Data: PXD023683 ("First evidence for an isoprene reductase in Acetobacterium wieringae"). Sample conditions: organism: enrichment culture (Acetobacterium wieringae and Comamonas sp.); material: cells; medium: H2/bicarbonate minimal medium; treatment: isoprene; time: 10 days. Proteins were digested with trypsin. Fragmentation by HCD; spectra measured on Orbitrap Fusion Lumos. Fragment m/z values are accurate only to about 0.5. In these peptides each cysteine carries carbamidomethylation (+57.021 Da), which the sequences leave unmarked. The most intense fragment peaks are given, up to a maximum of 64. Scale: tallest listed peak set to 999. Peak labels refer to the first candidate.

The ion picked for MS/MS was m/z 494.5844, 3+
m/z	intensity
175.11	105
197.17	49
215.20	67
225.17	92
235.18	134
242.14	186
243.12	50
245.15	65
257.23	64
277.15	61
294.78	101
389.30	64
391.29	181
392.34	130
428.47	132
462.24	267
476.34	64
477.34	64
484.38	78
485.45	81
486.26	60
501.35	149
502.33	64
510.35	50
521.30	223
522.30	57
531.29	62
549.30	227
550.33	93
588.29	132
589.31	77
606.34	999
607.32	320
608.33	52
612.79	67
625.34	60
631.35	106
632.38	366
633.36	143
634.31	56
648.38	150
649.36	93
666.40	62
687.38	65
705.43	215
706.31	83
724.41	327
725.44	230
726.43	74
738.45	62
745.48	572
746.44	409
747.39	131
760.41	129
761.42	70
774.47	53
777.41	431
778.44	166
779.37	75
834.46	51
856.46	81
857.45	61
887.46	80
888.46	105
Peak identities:
175.11,y1 +R
391.29,y3 +SE
462.24,y4 +A
549.30,y5 +S
606.34,y6 +G
705.43,y7 +V
834.46,y8 +E
257.23,b2 +KQ
501.35,b4 +PF
648.38,b5 +F
777.41,b6 +E
389.30,b6++
531.29,y5-H2O
588.29,y6-H2O
294.78,y6-H2O++
687.38,y7-H2O
484.38,b4-NH3
631.35,b5-NH3
760.41,b6-NH3
502.33,b4 isotope
550.33,y5 isotope
607.32,y6 isotope
706.31,y7 isotope
761.42,b6-NH3 isotope
778.44,b6 isotope
Best hit: KQPFFEVGSASER
Confidence: 0.99
Formula: C66H100N18O21; Error: +0.2 ppm; Share of listed intensity explained: 48%